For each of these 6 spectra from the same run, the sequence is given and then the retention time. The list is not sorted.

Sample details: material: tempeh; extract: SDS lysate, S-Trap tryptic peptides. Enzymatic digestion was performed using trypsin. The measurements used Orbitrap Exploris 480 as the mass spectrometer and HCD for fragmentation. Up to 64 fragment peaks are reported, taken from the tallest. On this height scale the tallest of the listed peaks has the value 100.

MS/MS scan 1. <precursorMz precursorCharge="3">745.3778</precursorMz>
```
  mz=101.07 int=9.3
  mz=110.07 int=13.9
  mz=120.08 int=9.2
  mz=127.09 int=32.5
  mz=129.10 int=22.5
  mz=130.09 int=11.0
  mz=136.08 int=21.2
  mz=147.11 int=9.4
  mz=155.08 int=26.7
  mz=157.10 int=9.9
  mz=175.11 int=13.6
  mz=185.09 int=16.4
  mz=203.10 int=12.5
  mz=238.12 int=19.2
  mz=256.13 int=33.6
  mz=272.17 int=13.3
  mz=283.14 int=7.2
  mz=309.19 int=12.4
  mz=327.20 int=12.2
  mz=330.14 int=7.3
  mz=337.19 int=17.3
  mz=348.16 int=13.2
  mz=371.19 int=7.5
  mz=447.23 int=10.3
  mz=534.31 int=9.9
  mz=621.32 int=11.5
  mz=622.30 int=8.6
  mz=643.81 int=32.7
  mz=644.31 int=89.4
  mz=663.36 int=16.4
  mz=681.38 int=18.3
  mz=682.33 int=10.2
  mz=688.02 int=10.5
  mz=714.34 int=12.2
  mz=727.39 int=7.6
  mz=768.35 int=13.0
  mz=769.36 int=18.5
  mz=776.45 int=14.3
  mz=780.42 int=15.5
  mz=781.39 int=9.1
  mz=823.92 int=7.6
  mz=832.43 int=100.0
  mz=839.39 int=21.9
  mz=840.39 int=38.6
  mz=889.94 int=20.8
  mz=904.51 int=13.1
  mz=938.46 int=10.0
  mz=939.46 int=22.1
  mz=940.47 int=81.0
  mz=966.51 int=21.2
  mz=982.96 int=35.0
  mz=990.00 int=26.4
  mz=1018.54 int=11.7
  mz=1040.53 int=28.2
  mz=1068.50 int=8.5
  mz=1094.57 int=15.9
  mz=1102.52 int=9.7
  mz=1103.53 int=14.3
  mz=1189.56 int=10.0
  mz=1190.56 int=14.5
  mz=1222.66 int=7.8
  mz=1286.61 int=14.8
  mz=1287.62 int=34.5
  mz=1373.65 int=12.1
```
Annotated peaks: 272.17: y2, 534.31: y4, 681.38: y5, 966.51: y8, 1094.57: y9, 1222.66: y10, 832.43: y14^2+, 889.94: y15^2+, 940.47: y16^2+, 990.00: y17^2+, 1040.53: y18^2+, 155.08: b2, 256.13: b3, 823.92: y14-17^2+, 238.12: b3-18, 337.19: b4-18, 127.09: a2, 101.07: Q immonium, 120.08: F immonium, 136.08: Y immonium
Best hit: GPTVTDPNTEKQGEVFYVPR
Chance of being right: 99%
Other possibilities: none found
RT (min): 62.2

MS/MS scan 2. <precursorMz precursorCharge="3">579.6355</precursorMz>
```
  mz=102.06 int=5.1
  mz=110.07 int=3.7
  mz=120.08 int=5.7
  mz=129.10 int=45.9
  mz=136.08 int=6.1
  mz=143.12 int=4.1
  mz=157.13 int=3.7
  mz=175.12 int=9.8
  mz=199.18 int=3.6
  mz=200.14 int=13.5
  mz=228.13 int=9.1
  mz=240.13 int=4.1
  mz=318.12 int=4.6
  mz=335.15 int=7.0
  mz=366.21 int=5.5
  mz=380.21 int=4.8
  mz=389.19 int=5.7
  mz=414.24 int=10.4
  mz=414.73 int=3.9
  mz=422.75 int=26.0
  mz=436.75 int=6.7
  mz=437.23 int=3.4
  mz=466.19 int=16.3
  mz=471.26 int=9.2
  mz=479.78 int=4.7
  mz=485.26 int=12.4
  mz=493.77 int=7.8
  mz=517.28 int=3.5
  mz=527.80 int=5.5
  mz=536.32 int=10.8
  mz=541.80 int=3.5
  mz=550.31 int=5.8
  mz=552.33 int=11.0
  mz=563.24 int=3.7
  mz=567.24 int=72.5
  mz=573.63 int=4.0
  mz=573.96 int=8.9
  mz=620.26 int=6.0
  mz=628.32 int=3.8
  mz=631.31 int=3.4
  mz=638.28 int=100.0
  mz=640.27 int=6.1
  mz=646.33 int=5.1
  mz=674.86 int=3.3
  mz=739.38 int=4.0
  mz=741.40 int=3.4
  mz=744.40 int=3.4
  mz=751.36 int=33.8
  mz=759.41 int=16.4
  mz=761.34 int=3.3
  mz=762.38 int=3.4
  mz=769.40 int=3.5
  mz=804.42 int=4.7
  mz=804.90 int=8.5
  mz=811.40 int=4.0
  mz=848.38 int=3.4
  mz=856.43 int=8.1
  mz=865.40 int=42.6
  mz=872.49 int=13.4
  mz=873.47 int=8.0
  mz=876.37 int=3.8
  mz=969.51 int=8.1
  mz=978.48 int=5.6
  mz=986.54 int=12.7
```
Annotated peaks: 175.12: y1, 335.15: y2, 466.19: y3, 567.24: y4, 638.28: y5, 751.36: y6, 865.40: y7, 978.48: y8, 674.86: y11^2+, 739.38: y12^2+, 804.90: y13^2+, 389.19: b3, 517.28: b4, 646.33: b5, 759.41: b6, 380.21: b6^2+, 872.49: b7, 436.75: b7^2+, 986.54: b8, 493.77: b8^2+, 550.31: b9^2+, 318.12: y2-17, 620.26: y5-18, 848.38: y7-17, 628.32: b5-18, 741.40: b6-18, 969.51: b8-17, 485.26: b8-17^2+, 541.80: b9-17^2+, 573.63: precursor-18^3+, 573.96: precursor-17^3+, 200.14: internal IN-28, 228.13: internal IN, 102.06: E immonium
Best hit: KMEKELINLATMC(cam)R
Chance of being right: 99%
Other possibilities: none found
RT (min): 65.9

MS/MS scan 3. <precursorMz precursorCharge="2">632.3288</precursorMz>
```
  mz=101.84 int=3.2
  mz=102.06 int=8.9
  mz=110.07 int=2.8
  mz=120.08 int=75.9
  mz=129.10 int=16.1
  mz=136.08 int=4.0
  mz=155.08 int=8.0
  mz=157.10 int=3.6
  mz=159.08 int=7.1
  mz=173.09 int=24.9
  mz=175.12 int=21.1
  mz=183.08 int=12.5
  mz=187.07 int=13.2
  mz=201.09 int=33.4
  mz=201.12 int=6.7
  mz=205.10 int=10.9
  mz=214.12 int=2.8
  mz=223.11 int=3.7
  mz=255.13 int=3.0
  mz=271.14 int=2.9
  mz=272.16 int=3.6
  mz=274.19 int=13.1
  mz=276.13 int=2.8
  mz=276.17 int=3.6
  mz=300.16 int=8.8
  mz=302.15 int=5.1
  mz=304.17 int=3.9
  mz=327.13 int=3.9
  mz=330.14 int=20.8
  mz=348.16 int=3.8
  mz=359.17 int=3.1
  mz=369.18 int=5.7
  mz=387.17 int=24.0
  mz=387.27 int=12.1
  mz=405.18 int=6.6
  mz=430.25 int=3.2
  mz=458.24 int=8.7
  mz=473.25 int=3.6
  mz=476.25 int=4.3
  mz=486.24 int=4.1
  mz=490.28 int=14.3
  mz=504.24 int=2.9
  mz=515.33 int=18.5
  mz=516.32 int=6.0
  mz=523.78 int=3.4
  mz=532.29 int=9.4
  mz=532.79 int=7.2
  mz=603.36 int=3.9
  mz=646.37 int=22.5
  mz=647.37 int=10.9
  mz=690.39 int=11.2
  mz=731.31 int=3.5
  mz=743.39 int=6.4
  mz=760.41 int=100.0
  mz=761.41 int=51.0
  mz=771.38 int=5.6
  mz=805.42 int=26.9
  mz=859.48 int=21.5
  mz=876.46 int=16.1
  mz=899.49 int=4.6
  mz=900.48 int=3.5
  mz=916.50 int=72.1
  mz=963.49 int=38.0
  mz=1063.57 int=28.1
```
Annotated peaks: 175.12: y1, 274.19: y2, 387.27: y3, 515.33: y4, 646.37: y5, 760.41: y6, 859.48: y7, 430.25: y7^2+, 916.50: y8, 1063.57: y9, 532.29: y9^2+, 201.09: b2, 348.16: b3, 405.18: b4, 504.24: b5, 743.39: y6-17, 899.49: y8-17, 523.78: y9-17^2+, 183.08: b2-18, 330.14: b3-18, 387.17: b4-18, 486.24: b5-18, 102.06: a1, 173.09: a2, 476.25: a5, 129.10: internal GV-28, 157.10: internal GV, 205.10: internal FG, 214.12: internal VN, 271.14: internal GVN, 276.13: internal AFG, 304.17: internal FGV, 120.08: F immonium
Best hit: EAFGVNMQIVR
Chance of being right: 99%
Other possibilities: none found
RT (min): 76.3

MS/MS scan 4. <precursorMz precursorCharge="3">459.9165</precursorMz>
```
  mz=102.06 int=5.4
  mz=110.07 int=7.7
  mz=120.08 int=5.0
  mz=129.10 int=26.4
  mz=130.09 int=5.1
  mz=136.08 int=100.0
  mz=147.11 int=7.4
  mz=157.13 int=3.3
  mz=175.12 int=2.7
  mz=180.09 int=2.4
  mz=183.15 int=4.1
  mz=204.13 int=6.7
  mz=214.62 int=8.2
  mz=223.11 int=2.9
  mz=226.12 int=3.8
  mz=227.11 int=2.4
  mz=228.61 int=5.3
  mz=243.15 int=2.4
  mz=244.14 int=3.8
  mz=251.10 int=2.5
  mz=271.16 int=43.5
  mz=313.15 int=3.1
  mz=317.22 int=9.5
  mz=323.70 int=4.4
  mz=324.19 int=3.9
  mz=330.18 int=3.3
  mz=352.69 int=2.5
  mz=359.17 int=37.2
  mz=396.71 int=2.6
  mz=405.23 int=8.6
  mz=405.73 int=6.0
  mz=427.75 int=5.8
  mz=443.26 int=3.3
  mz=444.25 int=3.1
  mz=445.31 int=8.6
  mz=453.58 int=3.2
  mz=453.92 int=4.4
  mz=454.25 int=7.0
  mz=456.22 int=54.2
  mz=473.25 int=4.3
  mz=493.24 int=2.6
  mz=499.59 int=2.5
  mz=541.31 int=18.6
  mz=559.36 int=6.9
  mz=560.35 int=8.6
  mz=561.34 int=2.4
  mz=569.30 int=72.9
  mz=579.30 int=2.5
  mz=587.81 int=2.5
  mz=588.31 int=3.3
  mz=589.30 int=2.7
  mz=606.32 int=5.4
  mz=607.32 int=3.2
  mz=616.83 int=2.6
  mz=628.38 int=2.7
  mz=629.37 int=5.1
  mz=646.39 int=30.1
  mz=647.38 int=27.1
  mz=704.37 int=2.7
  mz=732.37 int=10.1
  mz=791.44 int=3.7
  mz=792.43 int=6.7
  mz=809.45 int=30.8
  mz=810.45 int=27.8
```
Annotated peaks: 147.11: y1, 204.13: y2, 317.22: y3, 445.31: y4, 559.36: y5, 646.39: y6, 323.70: y6^2+, 809.45: y7, 405.23: y7^2+, 244.14: b2, 359.17: b3, 180.09: b3^2+, 456.22: b4, 228.61: b4^2+, 569.30: b5, 732.37: b6, 587.81: b10^2+, 129.10: y1-18, 130.09: y1-17, 628.38: y6-18, 629.37: y6-17, 791.44: y7-18, 792.43: y7-17, 396.71: y7-17^2+, 227.11: b2-17, 579.30: b10-17^2+, 607.32: b11-18^2+, 541.31: a5, 704.37: a6, 453.92: precursor-18^3+, 454.25: precursor-17^3+, 223.11: internal YS-28, 243.15: internal NK, 251.10: internal YS, 330.18: internal SNK, 443.26: internal SNKL, 493.24: internal YSNK, 136.08: Y immonium, 588.31: b10^2+ 13C
Best hit: SRDPIYSNKLGK
Chance of being right: 90%
Other possibilities: none found
RT (min): 39.5

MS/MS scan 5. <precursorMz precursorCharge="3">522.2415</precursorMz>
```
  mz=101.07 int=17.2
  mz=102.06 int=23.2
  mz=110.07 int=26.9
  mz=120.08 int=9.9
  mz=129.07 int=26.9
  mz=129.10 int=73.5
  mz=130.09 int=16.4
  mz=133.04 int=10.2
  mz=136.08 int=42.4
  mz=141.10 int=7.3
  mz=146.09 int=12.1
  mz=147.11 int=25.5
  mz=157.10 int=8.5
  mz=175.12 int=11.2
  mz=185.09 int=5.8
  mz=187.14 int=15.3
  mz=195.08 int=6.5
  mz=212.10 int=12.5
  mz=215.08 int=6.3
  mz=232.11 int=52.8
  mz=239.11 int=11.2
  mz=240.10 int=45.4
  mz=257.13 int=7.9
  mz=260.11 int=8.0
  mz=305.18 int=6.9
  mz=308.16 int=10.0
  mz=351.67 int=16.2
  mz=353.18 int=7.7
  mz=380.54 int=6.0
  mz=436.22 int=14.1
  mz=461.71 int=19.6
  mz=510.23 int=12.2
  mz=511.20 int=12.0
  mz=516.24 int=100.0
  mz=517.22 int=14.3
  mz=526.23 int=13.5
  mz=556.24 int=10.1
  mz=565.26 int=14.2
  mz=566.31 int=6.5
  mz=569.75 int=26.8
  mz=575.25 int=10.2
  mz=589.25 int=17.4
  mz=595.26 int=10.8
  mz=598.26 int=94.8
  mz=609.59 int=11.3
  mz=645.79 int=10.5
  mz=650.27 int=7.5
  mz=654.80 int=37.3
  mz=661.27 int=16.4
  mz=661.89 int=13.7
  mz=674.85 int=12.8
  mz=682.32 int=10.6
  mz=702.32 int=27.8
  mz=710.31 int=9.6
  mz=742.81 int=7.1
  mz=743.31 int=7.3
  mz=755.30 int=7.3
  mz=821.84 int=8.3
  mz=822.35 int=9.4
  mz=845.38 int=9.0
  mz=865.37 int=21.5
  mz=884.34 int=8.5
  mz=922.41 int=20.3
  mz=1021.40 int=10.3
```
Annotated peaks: 147.11: y1, 305.18: y3, 436.22: y4, 565.26: y5, 702.32: y6, 351.67: y6^2+, 922.41: y8, 461.71: y8^2+, 526.23: y9^2+, 569.75: y10^2+, 598.26: y11^2+, 654.80: y12^2+, 257.13: b2, 129.10: y1-18, 130.09: y1-17, 517.22: y9-18^2+, 589.25: y11-18^2+, 645.79: y12-18^2+, 710.31: y13-17^2+, 239.11: b2-18, 240.10: b2-17, 353.18: b3-17, 682.32: b7-18, 845.38: b8-18, 556.24: b10-18^2+, 650.27: b12-18^2+, 101.07: a1, 516.24: precursor-18^3+, 102.06: E immonium, 110.07: H immonium, 136.08: Y immonium
Best hit: QQLGSEGYHEMGTK
Chance of being right: 99%
Other possibilities: none found
RT (min): 38.8

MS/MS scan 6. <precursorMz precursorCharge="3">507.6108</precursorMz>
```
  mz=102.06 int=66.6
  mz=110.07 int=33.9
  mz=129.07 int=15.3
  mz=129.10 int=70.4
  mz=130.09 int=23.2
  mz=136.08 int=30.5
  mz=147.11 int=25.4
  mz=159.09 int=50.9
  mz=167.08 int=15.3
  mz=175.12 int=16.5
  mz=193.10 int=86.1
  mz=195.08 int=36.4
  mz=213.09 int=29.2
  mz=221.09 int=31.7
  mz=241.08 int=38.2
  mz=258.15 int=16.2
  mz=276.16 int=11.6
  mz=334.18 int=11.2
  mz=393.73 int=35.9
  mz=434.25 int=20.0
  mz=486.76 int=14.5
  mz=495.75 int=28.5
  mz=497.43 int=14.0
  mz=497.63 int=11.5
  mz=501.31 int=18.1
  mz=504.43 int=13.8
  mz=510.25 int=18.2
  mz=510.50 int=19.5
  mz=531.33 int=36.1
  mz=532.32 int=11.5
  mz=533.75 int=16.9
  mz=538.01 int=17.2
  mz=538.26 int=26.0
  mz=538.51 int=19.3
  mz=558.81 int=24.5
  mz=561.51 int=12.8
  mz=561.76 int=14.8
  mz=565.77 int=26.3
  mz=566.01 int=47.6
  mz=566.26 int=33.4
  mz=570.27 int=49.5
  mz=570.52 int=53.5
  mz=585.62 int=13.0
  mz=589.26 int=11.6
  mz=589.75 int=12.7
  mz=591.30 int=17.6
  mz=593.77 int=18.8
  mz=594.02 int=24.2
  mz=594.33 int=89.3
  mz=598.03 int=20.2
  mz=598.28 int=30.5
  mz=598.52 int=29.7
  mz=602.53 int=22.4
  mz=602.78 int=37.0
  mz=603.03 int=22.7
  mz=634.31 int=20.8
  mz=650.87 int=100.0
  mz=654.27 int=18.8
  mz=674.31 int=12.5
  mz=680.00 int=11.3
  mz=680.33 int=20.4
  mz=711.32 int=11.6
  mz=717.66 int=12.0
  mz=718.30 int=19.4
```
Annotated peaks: 175.12: y1, 531.33: y4, 558.81: y9^2+, 594.33: y10^2+, 650.87: y11^2+, 434.25: y11^3+, 221.09: b2, 334.18: b3, 495.75: b9^2+, 193.10: a2, 102.06: E immonium, 136.08: Y immonium
Best hit: GYLADKARDVKER
Chance of being right: 98%
Other possibilities: none found
RT (min): 34.6